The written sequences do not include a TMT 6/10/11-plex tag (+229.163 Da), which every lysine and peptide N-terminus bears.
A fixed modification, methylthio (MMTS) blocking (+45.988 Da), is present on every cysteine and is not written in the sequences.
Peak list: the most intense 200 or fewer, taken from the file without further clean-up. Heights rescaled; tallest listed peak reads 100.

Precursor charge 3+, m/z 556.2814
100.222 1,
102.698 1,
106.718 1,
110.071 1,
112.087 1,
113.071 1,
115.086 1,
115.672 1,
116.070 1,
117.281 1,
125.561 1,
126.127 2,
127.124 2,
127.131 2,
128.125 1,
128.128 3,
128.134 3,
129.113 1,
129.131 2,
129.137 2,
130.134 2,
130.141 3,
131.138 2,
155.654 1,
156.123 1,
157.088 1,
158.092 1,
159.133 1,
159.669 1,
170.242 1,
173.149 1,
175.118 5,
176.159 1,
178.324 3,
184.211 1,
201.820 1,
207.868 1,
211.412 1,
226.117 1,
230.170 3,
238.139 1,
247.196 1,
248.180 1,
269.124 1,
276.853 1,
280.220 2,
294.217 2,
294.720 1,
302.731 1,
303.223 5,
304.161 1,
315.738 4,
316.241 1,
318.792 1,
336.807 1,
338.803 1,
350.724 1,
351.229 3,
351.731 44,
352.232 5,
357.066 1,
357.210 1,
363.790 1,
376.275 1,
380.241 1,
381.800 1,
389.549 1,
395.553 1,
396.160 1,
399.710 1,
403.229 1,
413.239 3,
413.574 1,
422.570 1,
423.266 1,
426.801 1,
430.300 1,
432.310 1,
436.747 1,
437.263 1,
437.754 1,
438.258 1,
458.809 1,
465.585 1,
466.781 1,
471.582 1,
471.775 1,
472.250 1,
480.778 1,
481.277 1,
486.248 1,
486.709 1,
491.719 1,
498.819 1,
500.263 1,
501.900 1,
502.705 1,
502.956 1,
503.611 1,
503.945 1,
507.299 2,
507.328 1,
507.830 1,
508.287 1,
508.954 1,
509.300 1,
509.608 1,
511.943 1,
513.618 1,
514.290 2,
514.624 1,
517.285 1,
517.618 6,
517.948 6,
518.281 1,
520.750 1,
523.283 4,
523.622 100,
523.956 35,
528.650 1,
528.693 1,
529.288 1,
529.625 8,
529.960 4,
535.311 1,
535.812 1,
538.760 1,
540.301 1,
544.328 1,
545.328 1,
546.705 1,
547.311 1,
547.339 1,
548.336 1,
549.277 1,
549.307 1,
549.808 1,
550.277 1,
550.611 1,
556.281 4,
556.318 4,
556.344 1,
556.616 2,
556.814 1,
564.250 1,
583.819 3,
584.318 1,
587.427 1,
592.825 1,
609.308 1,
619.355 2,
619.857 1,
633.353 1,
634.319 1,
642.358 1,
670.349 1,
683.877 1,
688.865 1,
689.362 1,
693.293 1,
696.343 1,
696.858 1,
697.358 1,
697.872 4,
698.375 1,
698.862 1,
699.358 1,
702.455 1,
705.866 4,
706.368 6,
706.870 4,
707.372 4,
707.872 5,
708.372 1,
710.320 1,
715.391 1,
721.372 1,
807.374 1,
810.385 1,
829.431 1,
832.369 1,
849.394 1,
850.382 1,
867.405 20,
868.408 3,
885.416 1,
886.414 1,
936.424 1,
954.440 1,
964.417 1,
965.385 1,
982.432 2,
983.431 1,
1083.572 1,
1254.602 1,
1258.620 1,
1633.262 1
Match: KDGNSHS(+79.97)VER
Confidence in the match: 0.98
Chemical formula: C60[13C]8H114N19[15N]2O25P | Calculated monoisotopic mass: 1665.8241 Da | Precursor mass error: -1.1 ppm | Share of listed intensity explained: 66% | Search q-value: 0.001 | Protein's organism: Mus musculus | Residues the ladder does not order: none
Peak identities:
110.071	Imm-H
112.087	Imm-R-17
126.127	tag reporter
127.124	tag reporter
127.131	tag reporter
128.125	tag reporter
128.128	tag reporter
128.134	tag reporter
129.113	Imm-R
129.131	tag reporter
129.137	tag reporter
130.134	tag reporter
130.141	tag reporter
131.138	tag reporter
158.092	y1-17
175.118	y1
230.170	cleaved tag
294.217	b1^2
294.720	b1^2 iso1
304.161	y2
351.731	b2^2
352.232	b2^2 iso1
380.241	b3^2
396.160	internal GNSH
403.229	y3
437.263	b4^2
471.775	b5-18^2
472.250	y4-98
480.778	b5^2
481.277	b5^2 iso1
491.719	y9-98^2
523.622	p-98^3
523.956	p-98^3 iso1
540.301	b6-18^2
549.307	b6^2
549.808	b6^2 iso1
550.277	p-18^3
550.611	p-18^3 iso1
556.281	p^3
556.616	p^3 iso1
583.819	b7-98^2
584.318	b7-98^2 iso1
587.427	b1
609.308	y5-98
633.353	b8-98^2
696.343	y6-98
697.872	b9-98^2
698.375	b9-98^2 iso1
702.455	b2
810.385	y7-98
867.405	y8-98
868.408	y8-98 iso1
965.385	y8
982.432	y9-98
983.431	y9-98 iso1

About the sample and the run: Sample origin: Mus musculus. The sample: strain: C57BL/6J; material: quadriceps muscle; extract: TiO2 phosphopeptide enrichment (acetyl-lysine flow-through); sex: female; mixed groups: young, aged, aged + Corylin, pooled reference. Peptides were produced with trypsin as the protease. The instrument used was Orbitrap Fusion Lumos.